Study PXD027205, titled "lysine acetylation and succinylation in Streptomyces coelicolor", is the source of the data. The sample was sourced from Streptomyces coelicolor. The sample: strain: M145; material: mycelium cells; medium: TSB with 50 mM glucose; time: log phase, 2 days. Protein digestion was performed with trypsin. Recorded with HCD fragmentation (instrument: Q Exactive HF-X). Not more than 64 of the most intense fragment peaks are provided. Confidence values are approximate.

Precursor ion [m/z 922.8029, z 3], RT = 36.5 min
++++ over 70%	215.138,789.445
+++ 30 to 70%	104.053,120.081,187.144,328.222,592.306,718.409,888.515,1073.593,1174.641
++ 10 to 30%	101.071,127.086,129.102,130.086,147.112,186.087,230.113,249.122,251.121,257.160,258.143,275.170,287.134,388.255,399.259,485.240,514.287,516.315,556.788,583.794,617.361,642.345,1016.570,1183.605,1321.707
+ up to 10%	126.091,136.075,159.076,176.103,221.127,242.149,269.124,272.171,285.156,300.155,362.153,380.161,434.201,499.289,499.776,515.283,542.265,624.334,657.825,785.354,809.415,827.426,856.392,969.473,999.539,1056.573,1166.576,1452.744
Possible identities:
* TLLADQGGAK[+43.0058]NAMMFTGQVATTQLQK, probability 90%
Modifications: carbamylation on K10 | Chemical formula: C117H196N34O39S2 | Mass error: +1.0 ppm | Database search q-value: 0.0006 | Measured neutral mass: 2765.387 Da | Stretches of unproven order: T1-L2, G7-A9, K10-N11
Ions assigned:
mz,ion
147.112,y1
275.170,y2
388.255,y3
516.315,y4
617.361,y5
718.409,y6
789.445,y7
888.515,y8
1016.570,y9
1073.593,y10
1174.641,y11
1321.707,y12
1452.744,y13
215.138,b2
328.222,b3
399.259,b4
514.287,b5
642.345,b6
827.426,b9
556.788,b11^2
1183.605,b12
592.306,b12^2
657.825,b13^2
129.102,y1-18
130.086,y1-17
257.160,y2-18
258.143,y2-17
499.289,y4-17
999.539,y9-17
1056.573,y10-17
624.334,b6-18
809.415,b9-18
1166.576,b12-17
583.794,b12-17^2
187.144,a2
159.076,int(TG)
186.087,int(QG)
221.127,int(FT-28)
230.113,int(TQ)
242.149,int(QL)
249.122,int(FT)
269.124,int(TGQ-18)
285.156,int(GQV)
287.134,int(TGQ)
300.155,int(LAD)
362.153,int(MFT-18)
380.161,int(MFT)
434.201,int(FTGQ)
101.071,Q immonium
104.053,M immonium
120.081,F immonium